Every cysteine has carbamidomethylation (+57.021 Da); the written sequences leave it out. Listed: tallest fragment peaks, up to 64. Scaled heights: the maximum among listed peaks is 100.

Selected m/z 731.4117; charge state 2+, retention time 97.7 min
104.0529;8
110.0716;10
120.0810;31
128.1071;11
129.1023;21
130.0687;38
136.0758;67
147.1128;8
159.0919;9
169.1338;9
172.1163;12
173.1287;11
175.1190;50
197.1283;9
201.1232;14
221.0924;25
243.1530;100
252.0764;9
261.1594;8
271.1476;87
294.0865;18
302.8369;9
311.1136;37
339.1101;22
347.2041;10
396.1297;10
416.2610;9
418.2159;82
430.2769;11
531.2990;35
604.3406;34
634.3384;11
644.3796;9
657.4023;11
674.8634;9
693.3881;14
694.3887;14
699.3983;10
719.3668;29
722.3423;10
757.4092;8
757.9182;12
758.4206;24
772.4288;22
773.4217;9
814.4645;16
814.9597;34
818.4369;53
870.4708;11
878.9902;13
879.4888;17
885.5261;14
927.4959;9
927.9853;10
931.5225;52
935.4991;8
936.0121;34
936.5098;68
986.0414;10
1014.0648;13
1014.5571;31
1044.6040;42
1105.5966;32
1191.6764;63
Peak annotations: imm. M 104.05; imm. F 120.08; y(1) 175.12; a(2) 243.15; internal FL 261.16; b(2) 271.15; y(3) 347.20; b(3) 418.22; b(4) 531.30; y(5) 604.34; b(5) 644.38; y(6) 719.37; y(7) 818.44; y(8) 931.52; y(9) 1044.60; y(10) 1191.68
Putative peptide: (+26.02)-IMFLLVDKETAR
Confidence: low, 45%
Precursor neutral mass: 1460.809 Da

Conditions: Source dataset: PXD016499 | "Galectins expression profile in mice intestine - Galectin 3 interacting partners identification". The origin of the sample is Mus musculus. Sample conditions: strain: C57BL/6; material: jejunum enterocytes. The digestion used trypsin. Fragmentation: HCD.